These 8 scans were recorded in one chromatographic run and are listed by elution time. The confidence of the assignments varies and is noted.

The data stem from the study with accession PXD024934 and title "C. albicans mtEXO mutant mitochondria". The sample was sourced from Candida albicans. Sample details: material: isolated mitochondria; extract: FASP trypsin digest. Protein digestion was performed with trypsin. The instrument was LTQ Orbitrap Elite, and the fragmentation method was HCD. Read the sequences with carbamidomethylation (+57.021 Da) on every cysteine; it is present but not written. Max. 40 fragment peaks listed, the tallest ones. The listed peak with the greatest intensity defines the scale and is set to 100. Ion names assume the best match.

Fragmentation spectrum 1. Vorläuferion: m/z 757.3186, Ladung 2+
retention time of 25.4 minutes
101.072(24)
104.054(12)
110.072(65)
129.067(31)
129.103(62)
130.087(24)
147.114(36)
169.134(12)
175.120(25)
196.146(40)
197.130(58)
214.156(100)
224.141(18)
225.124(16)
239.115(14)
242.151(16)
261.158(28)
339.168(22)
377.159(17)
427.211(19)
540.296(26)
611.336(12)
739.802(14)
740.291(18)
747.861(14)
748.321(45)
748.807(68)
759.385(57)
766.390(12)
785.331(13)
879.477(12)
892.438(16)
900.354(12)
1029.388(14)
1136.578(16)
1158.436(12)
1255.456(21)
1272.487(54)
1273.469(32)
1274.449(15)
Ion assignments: y1 +K (147.114), y2 +N (261.158), y7 (900.354), y9 +EE (1158.436), y10 +N (1272.487), b2 +QI (242.151), y1-18 (129.103), y1-17 (130.087), y10-17 (1255.456), b2-18 (224.141), b2-17 (225.124), b3-17 (339.168), a1 (101.072), a2 (214.156), precursor-17(2+) (748.807), immonium M (104.054)
Likeliest peptide: QINEEDEQNMNK and a sodium ion in place of a proton (+21.982 Da), position not fixed by the fragments (90%)
Taxon: Candida albicans

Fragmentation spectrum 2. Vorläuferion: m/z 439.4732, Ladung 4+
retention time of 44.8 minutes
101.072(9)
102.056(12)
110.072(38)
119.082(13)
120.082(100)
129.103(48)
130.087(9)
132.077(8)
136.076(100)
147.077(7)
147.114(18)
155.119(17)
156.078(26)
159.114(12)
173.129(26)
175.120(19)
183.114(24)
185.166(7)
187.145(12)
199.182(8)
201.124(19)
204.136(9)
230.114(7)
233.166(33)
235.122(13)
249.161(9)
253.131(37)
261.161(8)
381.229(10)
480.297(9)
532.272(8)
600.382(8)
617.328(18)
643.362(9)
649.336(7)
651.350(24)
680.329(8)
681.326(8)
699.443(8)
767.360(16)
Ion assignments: y1 +H (156.078), y2 +P (253.131), y3 +K (381.229), y4 +V (480.297), y5 +Y (643.362), y2-18 (235.122), immonium Q (101.072), immonium H (110.072), immonium Y (136.076)
Likeliest peptide: NQNQDHLVYYVKPH (90%)
Elemental formula: C79H115N23O23
Explained intensity: 32%
Taxon: Candida albicans
Specificity: one end was not made by the enzyme

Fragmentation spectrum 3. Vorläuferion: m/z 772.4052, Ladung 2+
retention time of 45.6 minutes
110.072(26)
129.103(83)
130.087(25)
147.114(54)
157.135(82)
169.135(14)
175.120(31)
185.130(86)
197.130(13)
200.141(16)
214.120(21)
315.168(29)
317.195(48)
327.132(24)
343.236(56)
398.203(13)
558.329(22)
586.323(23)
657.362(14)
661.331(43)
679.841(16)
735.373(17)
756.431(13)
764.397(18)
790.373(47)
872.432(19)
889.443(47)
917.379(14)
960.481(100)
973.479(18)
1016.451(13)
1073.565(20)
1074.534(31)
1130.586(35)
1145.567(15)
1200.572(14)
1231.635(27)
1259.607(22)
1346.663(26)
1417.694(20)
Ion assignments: y1 +K (147.114), y3 +PV (343.236), y6 +YND (735.373), y7 +H (872.432), y8 +T (973.479), y9 +T (1074.534), y10 +A (1145.567), y11 +N (1259.607), y12(2+) +V (679.841), b2 +AI (185.130), b11 (1200.572), y1-18 (129.103), y1-17 (130.087), a2 (157.135), int(NDP) (327.132), immonium H (110.072)
Likeliest peptide: AIVNATTHYNDPVK selected as M+1 (99%)
Elemental formula: C68H107N19O22
Explained intensity: 47%
Taxon: Candida albicans

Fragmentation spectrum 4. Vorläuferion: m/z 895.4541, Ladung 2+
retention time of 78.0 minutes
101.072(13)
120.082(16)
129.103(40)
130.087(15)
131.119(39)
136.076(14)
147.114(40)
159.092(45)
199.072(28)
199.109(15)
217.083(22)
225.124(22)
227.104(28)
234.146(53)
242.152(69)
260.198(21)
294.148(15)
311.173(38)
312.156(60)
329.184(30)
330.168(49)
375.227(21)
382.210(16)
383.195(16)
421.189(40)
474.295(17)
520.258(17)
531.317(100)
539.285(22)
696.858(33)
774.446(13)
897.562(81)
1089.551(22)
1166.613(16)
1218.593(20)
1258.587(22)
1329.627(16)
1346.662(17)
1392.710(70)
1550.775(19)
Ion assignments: y1 +K (147.114), y2 +S (234.146), y5 +PSI (531.317), y7 +KD (774.446), y10 +AED (1089.551), y11 +E (1218.593), y12 +Q (1346.662), b2 +ES (217.083), b3 +L (330.168), b11 (1258.587), y1-18 (129.103), y1-17 (130.087), y12-17 (1329.627), b2-18 (199.072), b3-18 (312.156), immonium Q (101.072)
Likeliest peptide: ESLIQEAEDKDPSISK selected as M+1 (99%)
Elemental formula: C75H125N19O31
Explained intensity: 42%
Taxon: Candida albicans

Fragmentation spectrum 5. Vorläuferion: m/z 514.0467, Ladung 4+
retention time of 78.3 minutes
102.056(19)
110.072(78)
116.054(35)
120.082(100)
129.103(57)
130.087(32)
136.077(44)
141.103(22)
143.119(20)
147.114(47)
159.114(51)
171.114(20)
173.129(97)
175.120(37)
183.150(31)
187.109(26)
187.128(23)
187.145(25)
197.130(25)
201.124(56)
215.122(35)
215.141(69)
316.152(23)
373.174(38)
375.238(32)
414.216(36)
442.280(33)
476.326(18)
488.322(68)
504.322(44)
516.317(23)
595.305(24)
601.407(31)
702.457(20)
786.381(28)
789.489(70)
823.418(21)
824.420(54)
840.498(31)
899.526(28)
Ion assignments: y1 +K (147.114), y8 (899.526), b4 (504.322), y1-18 (129.103), y1-17 (130.087), a4 (476.326), immonium H (110.072), immonium Y (136.077)
Likeliest peptide: KIYVVDANLHPQTVDVIK selected as M+1 (60%) or another sequence or form (40%)

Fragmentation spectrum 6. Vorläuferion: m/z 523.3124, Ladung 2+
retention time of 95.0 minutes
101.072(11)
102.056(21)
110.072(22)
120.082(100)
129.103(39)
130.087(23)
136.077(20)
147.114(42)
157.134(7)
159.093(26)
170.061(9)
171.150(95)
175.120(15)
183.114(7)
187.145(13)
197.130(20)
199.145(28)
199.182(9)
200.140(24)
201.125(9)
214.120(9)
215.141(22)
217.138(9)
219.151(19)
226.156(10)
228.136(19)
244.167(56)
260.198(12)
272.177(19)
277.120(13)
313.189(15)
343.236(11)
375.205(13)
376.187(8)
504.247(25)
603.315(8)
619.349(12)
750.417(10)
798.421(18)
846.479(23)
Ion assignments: y1 +K (147.114), y2 +P (244.167), y3 +V (343.236), y5 +FE (619.349), y7 +NL (846.479), b2 +VV (199.145), b3 +N (313.189), y1-18 (129.103), y1-17 (130.087), y2-18 (226.156), a2 (171.150), int(VP) (197.130), int(NL-28) (200.140), int(VN) (214.120), int(NL) (228.136), int(FE) (277.120), int(NLF) (375.205), int(FEV) (376.187), int(NLFE) (504.247), immonium E (102.056), immonium F (120.082)
Likeliest peptide: VVNLFEVPK selected as M+1 (99%)
Elemental formula: C50H81N11O13
Explained intensity: 69%
Taxon: Candida albicans

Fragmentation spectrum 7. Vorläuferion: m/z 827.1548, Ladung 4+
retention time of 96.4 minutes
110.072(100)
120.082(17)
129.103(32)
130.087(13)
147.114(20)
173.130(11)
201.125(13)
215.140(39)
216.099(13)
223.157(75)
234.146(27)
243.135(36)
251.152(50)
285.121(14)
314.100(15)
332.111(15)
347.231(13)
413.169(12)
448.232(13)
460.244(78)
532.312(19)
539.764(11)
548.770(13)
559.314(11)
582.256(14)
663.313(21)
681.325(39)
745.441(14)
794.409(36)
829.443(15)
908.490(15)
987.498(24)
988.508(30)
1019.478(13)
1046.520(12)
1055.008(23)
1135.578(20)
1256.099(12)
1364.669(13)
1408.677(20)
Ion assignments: y1 +K (147.114), y2 +S (234.146), y3 +L (347.231), y5 +GQ (532.312), y8 +YNV (908.490), y12 (1364.669), y18(2+) (1019.478), y19(2+) +A (1055.008), b2 +HI (251.152), b5 +DES (582.256), b6 +V (681.325), b7 +I (794.409), b8(2+) +T (448.232), b10(2+) +NS (548.770), y1-18 (129.103), y1-17 (130.087), b6-18 (663.313), b10-18(2+) (539.764), a2 (223.157), int(LS-28) (173.130), int(LS) (201.125), int(IT) (215.140), int(TN) (216.099), int(DES-18) (314.100), int(DES) (332.111), immonium H (110.072), immonium F (120.082)
Likeliest peptide: HIDESVITNSVATDKDVDGFDHYNVGQLSK selected as M+2 (90%)
Elemental formula: C142H219N39O52
Explained intensity: 70%
Taxon: Candida albicans

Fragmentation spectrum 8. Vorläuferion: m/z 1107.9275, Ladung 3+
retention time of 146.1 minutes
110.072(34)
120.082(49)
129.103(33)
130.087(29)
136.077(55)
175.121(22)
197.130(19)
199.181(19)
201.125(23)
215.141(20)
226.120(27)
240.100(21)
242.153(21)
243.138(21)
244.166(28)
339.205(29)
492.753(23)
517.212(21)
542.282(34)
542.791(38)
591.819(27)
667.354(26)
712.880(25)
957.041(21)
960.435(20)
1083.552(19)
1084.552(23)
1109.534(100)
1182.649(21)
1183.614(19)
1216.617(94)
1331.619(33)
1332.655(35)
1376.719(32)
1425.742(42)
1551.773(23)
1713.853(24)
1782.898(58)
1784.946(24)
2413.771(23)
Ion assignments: y1 +R (175.121), y11 (1216.617), y12 +D (1331.619), y17 (1782.898), b8(2+) (492.753), b9 +V (1083.552), b9(2+) (542.282), b10 +V (1182.649), b10(2+) (591.819), b12(2+) +IE (712.880), int(PAG) (226.120), int(LPAG) (339.205), immonium F (120.082), b9 isotope (1084.552)
Likeliest peptide: QFRPPTEQVVIELPAGLIDPNESIESTAIR selected as M+2 (85%) or another sequence or form (15%)
Elemental formula: C147H239N39O48
Explained intensity: 39%
Taxon: Candida albicans